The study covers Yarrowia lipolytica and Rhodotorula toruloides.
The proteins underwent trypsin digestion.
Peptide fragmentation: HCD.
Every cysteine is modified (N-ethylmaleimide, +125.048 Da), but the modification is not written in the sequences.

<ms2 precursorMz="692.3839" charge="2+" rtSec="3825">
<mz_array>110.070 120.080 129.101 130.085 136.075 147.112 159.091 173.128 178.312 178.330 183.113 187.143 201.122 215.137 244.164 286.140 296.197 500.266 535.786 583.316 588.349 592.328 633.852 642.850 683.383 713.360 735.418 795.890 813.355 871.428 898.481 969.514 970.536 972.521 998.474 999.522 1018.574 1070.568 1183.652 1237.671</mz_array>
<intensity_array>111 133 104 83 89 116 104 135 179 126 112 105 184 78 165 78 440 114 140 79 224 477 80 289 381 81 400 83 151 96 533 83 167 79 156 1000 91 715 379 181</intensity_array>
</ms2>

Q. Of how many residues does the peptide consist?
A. It contains 12 residues.

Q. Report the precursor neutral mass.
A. Take the m/z, subtract 1.00728, multiply what remains by 2, and you get 1382.753 Da.

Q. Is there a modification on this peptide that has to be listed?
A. No, nothing to report.

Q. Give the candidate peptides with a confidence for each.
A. VTLATYFGRLDK
How sure: secure, 99%

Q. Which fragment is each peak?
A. y1+ (147.112) | y5+ (588.349) | y6+ (735.418) | y7+ (898.481) | y8+ (999.522) | y8++ (500.266) | y9+ (1070.568) | y9++ (535.786) | y10+ (1183.652) | y10++ (592.328) | y11++ (642.850) | b2+ (201.122) | b11+ (1237.671) | y1-H2O+ (129.101) | y1-NH3+ (130.085) | y10-H2O++ (583.316) | y11-H2O++ (633.852) | b2-H2O+ (183.113) | b3-H2O+ (296.197) | a2+ (173.128) | prec-H2O++ (683.383) | imm(F) (120.080) | imm(Y) (136.075)

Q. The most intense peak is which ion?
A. For m/z 999.522, the assignment is y8+: the last 8 residues (TYFGRLDK), charge 1+.

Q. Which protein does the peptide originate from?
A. 5-methyltetrahydropteroyltriglutamate--homocysteine S-methyltransferase (Rt10032_c10g4171, A0A511KL18, Rhodotorula toruloides), residues 244 to 255 (other genes whose proteins hold it: 3).

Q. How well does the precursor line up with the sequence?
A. The m/z calculates to 692.3852, so the error is -1.8 ppm.

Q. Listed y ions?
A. y1, y5, y6, y7, y8, y9, y10 and y11.